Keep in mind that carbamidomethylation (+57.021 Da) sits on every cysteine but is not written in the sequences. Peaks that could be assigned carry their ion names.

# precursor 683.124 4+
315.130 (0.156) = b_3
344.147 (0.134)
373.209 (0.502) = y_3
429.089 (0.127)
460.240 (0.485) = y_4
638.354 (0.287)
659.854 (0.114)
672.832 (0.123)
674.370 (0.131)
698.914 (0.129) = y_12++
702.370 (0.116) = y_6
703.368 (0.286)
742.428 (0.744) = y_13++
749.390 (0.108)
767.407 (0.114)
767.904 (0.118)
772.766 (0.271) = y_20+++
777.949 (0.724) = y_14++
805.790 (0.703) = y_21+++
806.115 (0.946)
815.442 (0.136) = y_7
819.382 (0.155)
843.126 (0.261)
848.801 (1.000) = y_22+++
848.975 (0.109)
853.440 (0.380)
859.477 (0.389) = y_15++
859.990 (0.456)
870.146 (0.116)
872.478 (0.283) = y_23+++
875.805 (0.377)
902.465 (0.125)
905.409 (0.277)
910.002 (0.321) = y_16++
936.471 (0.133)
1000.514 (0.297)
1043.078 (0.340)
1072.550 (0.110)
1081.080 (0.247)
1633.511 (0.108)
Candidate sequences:
#1 NAEVRPPFTYASLIRQAILESPEK, probability 0.99
Modifications: none
Elemental formula: C123H197N33O37
Monoisotopic mass: 2728.4548 Da
Intensity explained: 50%
Bond coverage: 13 of 23

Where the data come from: The sample was sourced from Homo sapiens. Protease used: trypsin. Tandem mass spectra were obtained by HCD.